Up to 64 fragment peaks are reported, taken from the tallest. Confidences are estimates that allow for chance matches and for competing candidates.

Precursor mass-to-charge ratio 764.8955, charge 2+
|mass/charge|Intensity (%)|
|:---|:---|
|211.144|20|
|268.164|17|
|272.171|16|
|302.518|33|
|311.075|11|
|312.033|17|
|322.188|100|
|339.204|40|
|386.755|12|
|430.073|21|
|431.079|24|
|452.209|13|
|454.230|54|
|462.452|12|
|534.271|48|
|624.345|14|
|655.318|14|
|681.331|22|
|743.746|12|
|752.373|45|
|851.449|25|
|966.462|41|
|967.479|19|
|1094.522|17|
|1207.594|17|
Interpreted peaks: 322.188 (y2 +FR) | 534.271 (y4 +PD) | 681.331 (y5 +F) | 752.373 (y6 +A) | 851.449 (y7 +V) | 966.462 (y8 +D) | 1094.522 (y9 +Q) | 1207.594 (b11) | 211.144 (internal-IP) | 339.204 (internal-PLQ) | 454.230 (internal-PLQD)
Candidate: [-17.0265]-QIPLQDVAFPDFR
Posterior probability: 99%
Alternative assignments: n/a
Chemical formula: C72H105N17O20
Precursor mass error: +2.8 ppm
Intensity explained: 65%
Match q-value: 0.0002
Taxon: Homo sapiens

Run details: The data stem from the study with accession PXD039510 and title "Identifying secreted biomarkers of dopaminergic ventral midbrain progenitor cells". Sample organism: Homo sapiens. Secreted proteins from human embryonic stem cell-derived caudal (dopaminergic) and rostral ventral midbrain progenitor cultures were compared by shotgun proteomics to find supernatant biomarkers for quality control of cell therapy products for Parkinson's disease. The two variants differ only by FGF8b addition at day 9 for the caudal condition; global supernatant and extracellular-vesicle enriched fractions were analysed. Digestion: trypsin. Fragmented using HCD.